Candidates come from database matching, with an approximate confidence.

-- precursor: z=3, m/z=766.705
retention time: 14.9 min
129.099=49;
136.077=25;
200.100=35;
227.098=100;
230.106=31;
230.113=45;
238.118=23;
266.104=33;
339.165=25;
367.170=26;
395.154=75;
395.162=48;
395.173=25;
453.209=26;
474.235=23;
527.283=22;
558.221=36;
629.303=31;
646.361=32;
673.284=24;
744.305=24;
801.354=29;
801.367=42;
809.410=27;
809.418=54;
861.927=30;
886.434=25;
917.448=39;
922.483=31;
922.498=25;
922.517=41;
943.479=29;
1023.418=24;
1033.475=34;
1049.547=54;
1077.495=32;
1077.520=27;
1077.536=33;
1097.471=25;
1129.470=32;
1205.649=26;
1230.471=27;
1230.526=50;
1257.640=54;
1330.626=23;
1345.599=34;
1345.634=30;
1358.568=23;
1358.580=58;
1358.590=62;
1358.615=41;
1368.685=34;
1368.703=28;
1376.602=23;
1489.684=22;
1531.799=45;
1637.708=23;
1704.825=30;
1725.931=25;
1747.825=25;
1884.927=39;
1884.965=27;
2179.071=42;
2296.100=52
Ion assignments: y6 646.361, y7 809.418, y8 922.498, y14++ 861.927, y15++ 943.479, b8 1033.475, b11 1376.602, b12 1489.684, b18 2179.071, y2-H2O 230.113, y6-NH3 629.303, y14-H2O 1704.825, b3-H2O 266.104, b4-H2O 395.154, b5-H2O 558.221, b6-H2O 744.305, b9-H2O 1129.470, b10-H2O 1230.526, b11-H2O 1358.580, b15-H2O++ 917.448, imm Y 136.077
Peptide call: EGPEYWDRNTQIYKAQAQT
Confidence: 90%
Modified residues: none | Molecular formula: C101H148N28O34 | Bond coverage: 7 of 18 | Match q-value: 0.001 | From protein: HLA class I histocompatibility antigen, B alpha chain (HLA-B, P01889) | Position in protein: 79-97 | Organism: Homo sapiens | Observed mass: 2297.093 Da

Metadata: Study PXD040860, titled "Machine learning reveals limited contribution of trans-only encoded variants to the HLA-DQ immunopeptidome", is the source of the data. This sample is of Homo sapiens origin. No protease digestion was performed before the peptides were measured. Acquired on TripleTOF 5600.